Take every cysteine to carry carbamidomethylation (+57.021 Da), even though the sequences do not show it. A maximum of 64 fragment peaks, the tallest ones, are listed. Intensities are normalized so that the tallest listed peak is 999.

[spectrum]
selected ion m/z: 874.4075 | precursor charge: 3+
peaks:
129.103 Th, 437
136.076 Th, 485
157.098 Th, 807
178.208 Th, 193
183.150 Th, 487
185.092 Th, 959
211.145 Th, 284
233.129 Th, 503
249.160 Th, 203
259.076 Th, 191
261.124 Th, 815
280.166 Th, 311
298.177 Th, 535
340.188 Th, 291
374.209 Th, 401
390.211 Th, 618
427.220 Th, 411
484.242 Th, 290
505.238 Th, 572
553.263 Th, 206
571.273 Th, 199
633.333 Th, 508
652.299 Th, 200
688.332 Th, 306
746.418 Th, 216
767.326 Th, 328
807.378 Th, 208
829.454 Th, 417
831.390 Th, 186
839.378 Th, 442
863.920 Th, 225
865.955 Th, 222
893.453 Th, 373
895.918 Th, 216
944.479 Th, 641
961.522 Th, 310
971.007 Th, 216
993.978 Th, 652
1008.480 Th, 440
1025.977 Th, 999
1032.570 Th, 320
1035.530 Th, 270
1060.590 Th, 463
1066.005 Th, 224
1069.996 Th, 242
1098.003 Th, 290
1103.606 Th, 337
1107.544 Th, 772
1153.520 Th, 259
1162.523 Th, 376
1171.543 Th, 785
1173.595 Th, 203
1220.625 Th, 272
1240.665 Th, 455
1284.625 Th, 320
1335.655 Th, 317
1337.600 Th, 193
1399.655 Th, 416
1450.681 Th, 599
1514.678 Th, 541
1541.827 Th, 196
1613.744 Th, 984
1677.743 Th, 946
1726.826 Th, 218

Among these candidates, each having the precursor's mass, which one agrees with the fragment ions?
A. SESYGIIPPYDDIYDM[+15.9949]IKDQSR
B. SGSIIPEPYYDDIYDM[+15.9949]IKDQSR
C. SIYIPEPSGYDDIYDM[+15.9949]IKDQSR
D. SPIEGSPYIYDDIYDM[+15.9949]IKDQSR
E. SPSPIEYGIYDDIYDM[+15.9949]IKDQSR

D: SPIEGSPYIYDDIYDM[+15.9949]IKDQSR.

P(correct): 0.95
Annotated peaks:
y16(2+): 1025.977
b14: 1613.744
b2: 185.092
y13: 1677.743
internal PY: 261.124
a2: 157.098
y9: 1171.543
b10: 1107.544
y16-CH4SO(2+): 993.978
b9: 944.479
y3: 390.211
b13: 1450.681
y4: 505.238
y12: 1514.678
b3: 298.177
y5: 633.333
internal PY-CO: 233.129
internal PI-CO: 183.150
immonium Y: 136.076
y13(2+): 839.378
y8: 1008.480
y7-CH4SO: 829.454
y11: 1399.655
b4: 427.220
internal PYI: 374.209
y19(2+): 1162.523
y7: 893.453
internal PYIYDD: 767.326
y10: 1284.625
y11-CH4SO: 1335.655
b3-H2O: 280.166
internal PIE: 340.188
b5: 484.242
y18(2+): 1098.003
internal PI: 211.145
y10-CH4SO: 1220.625
y14-CH4SO(2+): 863.920
y18-CH4SO(2+): 1066.005
y14-CH4SO: 1726.826
y6: 746.418
y14(2+): 895.918
y13-CH4SO(2+): 807.378
b6-H2O: 553.263
internal PYIYD: 652.299
b6: 571.273
b12: 1337.600
b8: 831.390